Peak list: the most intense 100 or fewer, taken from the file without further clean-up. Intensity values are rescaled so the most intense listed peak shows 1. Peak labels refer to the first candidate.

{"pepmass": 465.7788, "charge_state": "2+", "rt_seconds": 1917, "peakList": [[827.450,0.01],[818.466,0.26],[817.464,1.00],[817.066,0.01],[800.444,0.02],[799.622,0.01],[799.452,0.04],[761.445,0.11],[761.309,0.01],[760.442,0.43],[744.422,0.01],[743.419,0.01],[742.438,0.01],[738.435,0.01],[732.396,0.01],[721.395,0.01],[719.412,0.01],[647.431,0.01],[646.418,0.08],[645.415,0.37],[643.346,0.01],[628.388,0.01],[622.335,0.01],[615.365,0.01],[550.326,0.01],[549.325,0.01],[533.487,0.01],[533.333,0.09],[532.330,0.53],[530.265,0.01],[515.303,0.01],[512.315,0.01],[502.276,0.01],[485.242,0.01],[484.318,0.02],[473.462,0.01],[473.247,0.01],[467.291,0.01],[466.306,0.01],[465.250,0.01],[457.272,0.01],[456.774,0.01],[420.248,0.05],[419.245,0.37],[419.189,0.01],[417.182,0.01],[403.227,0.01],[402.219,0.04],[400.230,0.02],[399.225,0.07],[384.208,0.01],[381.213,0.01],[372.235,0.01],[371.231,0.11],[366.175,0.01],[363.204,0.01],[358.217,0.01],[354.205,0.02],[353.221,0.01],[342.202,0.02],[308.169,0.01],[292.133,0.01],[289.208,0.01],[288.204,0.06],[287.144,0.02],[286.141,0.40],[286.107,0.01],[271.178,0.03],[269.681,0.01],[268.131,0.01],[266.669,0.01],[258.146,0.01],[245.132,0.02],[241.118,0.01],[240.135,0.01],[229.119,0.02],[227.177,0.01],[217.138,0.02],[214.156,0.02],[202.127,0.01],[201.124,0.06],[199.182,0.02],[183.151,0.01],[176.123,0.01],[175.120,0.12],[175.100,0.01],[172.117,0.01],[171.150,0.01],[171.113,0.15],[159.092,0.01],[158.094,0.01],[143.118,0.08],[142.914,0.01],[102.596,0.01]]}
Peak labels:
y1: 175.120
y2: 288.204
y3: 419.245
y4: 532.330
y4(2+): 266.669
y5: 645.415
y6: 760.442
y7: 817.464
b2: 171.113
b3: 286.141
b4: 399.225
b5: 512.315
b6: 643.346
y1-17: 158.094
y2-17: 271.178
y3-17: 402.219
y4-17: 515.303
y5-17: 628.388
y6-18: 742.438
y6-17: 743.419
y7-18: 799.452
y7-17: 800.444
b3-18: 268.131
b4-18: 381.213
a2: 143.118
a3: 258.146
a4: 371.231
a5: 484.318
p-18(2+): 456.774
internal LI-28: 199.182
internal DL-28: 201.124
internal IM-28: 217.138
internal LI: 227.177
internal DL: 229.119
internal IM: 245.132
internal DLI: 342.202
internal LIM: 358.217
internal DLIM: 473.247
b2 iso1: 172.117
y1 iso1: 176.123
internal DL-28 iso1: 202.127
b3 iso1: 287.144
y2 iso1: 289.208
a4 iso1: 372.235
b4 iso1: 400.230
y3 iso1: 420.248
p-18(2+) iso1: 457.272
y4 iso1: 533.333
y5 iso1: 646.418
y6-17 iso1: 744.422
y6 iso1: 761.445
y7 iso1: 818.466
Best hit: LGDLIMLR
Confidence in the match: 99%
Modifications: none; Molecular formula: C41H75N11O11S; Monoisotopic mass: 929.5368 Da; Explained intensity: 95%; Backbone bonds with an ion: 7 of 7; Protein: Small ribosomal subunit protein eS28 (rps28e, Q6LZI8); Residues: 55-62; Organism: Methanococcus maripaludis; Neutral mass: 929.543 Da; Residues the ladder does not order: none

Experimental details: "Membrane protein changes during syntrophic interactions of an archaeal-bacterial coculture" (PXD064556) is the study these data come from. Species listed for the study: Nitratidesulfovibrio vulgaris str. Hildenborough and Methanococcus maripaludis S2. Digestion: trypsin. Spectra were recorded on Orbitrap Exploris 480 using HCD fragmentation.